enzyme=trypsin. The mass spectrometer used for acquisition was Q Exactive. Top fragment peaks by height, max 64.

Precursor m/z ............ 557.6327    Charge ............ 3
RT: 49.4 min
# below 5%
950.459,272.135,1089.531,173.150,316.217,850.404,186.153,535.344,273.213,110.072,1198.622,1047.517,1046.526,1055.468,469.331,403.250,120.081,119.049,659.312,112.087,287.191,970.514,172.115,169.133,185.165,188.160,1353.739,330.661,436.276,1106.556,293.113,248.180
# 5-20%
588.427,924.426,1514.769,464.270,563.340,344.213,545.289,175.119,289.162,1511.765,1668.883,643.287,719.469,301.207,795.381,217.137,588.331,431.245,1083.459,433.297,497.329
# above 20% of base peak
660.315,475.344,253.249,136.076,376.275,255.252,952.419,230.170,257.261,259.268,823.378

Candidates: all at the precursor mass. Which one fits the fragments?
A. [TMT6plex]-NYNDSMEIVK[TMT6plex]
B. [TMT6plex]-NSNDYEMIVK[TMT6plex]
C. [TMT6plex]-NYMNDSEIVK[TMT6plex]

Choose B, [TMT6plex]-NSNDYEMIVK[TMT6plex]. Count of matched b and y ions: 6 for A, 11 for B and 5 for C.

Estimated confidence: 0.99
Peak assignments: 136.08 imm(Y); 230.17 tag ion; 293.11 int(YE); 316.22 a1+; 344.21 b1+; 376.28 y1+; 403.25 a2+; 431.25 b2+; 475.34 y2+; 545.29 b3+; 588.43 y3+; 643.29 b4-NH3+; 660.32 b4+; 719.47 y4+; 795.38 a5+; 823.38 b5+; 924.43 a6+; 952.42 b6+; 1055.47 a7+; 1083.46 b7+